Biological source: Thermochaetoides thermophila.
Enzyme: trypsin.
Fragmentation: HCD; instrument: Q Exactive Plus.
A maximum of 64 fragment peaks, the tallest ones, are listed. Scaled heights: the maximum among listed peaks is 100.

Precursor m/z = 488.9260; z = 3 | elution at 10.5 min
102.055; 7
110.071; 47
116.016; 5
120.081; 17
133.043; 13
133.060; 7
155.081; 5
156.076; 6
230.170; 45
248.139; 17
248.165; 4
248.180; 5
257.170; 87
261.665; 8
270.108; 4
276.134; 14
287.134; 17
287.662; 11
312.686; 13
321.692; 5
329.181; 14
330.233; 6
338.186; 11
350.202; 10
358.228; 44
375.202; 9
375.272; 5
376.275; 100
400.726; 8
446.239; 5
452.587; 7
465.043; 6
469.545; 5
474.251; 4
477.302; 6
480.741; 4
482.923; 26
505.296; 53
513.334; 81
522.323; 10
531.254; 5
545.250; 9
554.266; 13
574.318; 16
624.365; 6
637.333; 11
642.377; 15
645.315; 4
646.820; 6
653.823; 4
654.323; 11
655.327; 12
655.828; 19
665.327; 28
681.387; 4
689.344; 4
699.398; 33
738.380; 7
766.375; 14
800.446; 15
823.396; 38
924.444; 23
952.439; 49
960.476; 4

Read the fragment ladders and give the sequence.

The precursor appears at m/z 488.9260 with charge 3+; its neutral mass is 1463.756 Da.

y-ion series, C-terminus onward, starting at 19.018 (water plus a proton):
y1 376.275: +357.257 = K(+229.16)
y2 513.334: +137.059 = H
y3 642.377: +129.043 = E
y4 699.398: +57.021 = G
y5 800.446: +101.048 = T
y6 960.476: +160.030 = C(+57.02)
Delta mass, final y ion to intact peptide (MH+): 504.29 = possibly F + Q, after taking off the terminal +229.16

b fragments, read from the N-terminus, starting with one proton (1.007):
b1 358.228: +357.221 = Q with the terminal +229.16
b2 505.296: +147.068 = F
b3 665.327: +160.031 = C(+57.02)
b4 766.375: +101.048 = T
b5 823.396: +57.021 = G
b6 952.439: +129.043 = E
MH+ - H2O - last b ion: 494.31 = possibly H + K(+229.16)

Assigned peptide (tmt)-QFC(cam)TGEHK(tmt), theoretical mass 1463.760 Da.

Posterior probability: 0.99
Identified fragments:
376.275	y1
257.170	y2++
513.334	y2
505.296	b2
952.439	b6
110.071	imm. H
230.170	tag ion
358.228	b1
823.396	b5
699.398	y4
665.327	b3
482.923	parent-H2O+++
924.444	a6
120.081	imm. F
800.446	y5
642.377	y3
766.375	b4
133.043	imm. C(cam)
312.686	y3-H2O++
637.333	a3
350.202	y4++
545.250	b7++
400.726	y5++
102.055	imm. E
738.380	a4
477.302	a2
624.365	y3-H2O
330.233	a1
321.692	y3++
681.387	y4-H2O
480.741	y6++
960.476	y6